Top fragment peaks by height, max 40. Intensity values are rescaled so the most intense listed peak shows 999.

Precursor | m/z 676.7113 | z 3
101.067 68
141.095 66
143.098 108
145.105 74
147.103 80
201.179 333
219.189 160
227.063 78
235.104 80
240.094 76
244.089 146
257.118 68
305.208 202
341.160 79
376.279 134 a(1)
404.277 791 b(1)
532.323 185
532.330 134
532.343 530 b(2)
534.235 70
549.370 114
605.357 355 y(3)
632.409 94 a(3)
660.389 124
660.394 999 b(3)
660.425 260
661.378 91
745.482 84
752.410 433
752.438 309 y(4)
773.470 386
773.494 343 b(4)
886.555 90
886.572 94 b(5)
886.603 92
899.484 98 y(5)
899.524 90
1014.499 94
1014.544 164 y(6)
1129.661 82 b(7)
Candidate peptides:
* [+304.2054]-VQQLLQDFFN[-17.0265]GK[+304.2054], probability 0.75
* none of these, probability 0.25
Precursor neutral mass: 2027.112 Da

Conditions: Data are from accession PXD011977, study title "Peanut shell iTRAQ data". Derived from Arachis hypogaea. Digestion: trypsin. Mass spectrometer used: TripleTOF 5600.